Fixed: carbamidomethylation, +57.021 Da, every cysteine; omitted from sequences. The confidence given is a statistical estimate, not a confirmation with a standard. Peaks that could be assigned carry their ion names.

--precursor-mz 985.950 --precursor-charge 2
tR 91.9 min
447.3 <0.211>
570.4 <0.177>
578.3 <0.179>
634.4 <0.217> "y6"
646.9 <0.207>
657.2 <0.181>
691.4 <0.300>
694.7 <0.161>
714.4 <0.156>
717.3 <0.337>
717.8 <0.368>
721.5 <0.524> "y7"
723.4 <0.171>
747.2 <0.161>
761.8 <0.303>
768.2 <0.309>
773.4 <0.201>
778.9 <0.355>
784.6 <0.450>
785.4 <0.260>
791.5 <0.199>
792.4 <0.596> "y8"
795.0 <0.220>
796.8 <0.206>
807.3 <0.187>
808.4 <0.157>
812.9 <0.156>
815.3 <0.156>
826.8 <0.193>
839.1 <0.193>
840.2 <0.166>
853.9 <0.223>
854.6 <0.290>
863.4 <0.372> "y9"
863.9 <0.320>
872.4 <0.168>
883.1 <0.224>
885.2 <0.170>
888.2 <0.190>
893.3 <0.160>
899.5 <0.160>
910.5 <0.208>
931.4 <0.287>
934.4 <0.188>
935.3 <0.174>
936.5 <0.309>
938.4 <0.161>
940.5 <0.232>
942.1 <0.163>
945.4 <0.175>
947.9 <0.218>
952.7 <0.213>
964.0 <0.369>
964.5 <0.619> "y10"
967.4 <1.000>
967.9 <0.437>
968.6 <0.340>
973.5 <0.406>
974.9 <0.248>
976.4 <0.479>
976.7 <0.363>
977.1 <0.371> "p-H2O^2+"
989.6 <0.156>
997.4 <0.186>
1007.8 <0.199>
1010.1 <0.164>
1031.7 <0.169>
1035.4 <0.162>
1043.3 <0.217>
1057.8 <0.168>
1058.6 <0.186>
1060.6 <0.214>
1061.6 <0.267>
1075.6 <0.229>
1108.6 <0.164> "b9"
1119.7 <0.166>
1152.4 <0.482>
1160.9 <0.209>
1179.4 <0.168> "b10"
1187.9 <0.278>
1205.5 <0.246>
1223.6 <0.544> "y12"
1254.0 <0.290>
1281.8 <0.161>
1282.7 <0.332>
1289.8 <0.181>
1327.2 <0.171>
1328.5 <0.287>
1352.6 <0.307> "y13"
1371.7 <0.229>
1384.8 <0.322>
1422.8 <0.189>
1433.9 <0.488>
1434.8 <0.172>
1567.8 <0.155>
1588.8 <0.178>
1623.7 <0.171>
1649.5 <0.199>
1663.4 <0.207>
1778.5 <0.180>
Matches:
  LDFDQEMQTAASSSALEK (highly likely, 90%)
Modified residues: none | Intensity explained: 15% | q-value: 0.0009 | Neutral mass: 1969.885 Da | Cleavage: one end was not made by the enzyme

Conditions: Species: Prymnesium parvum. Conditions of this sample: strain: 12B1; material: lyophilized cell pellet; extract: tryptic peptides (urea/SDS lysate). The digesting enzyme was trypsin. MS/MS on Orbitrap Fusion, fragmentation by CID. Fragment masses are of low resolution, good to about 0.5 m/z.